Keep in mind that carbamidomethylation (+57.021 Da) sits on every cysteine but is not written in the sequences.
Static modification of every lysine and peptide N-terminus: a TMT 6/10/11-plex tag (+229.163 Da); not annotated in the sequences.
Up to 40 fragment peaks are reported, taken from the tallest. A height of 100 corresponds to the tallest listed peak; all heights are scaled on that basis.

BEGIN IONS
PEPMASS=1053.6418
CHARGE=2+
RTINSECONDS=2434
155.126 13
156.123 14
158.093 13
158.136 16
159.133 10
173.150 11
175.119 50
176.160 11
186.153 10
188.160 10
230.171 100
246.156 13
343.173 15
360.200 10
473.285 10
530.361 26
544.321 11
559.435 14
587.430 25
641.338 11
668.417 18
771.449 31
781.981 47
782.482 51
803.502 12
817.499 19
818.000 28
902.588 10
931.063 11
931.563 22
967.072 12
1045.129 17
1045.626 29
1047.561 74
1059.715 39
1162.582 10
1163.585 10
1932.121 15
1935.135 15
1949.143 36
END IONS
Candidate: KKDFELNALNAR
Certainty: 99%
Elemental formula: C86[13C]12H163N22[15N]3O25 | Precursor error: +5.9 ppm | Share of listed intensity explained: 73% | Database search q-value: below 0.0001 | Taxon: Mus musculus | Neutral mass: 2105.269 Da
Assignments: 158.09: y(1)-NH3, 175.12: y(1), 230.17: intact tag, 246.16: y(2), 343.17: y(3)-NH3, 360.20: y(3), 473.29: y(4), 544.32: y(5), 559.44: a(1), 587.43: b(1), 641.34: y(6)-NH3, 771.45: y(7), 781.98: b(7)²⁺, 782.48: b(7)²⁺ 13C, 817.50: b(8)²⁺, 818.00: b(8)²⁺ 13C, 931.06: b(10)²⁺, 931.56: b(10)²⁺ 13C, 1045.13: parent-NH3²⁺, 1045.63: parent-NH3²⁺ 13C, 1047.56: y(9), 1059.72: b(3), 1162.58: y(10), 1163.59: y(10) 13C

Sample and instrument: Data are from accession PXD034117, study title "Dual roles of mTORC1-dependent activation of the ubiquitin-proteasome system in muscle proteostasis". The sample material stems from Mus musculus. Conditions of this sample: material: skeletal muscle. Proteolytic enzyme: trypsin. The instrument was Q Exactive HF.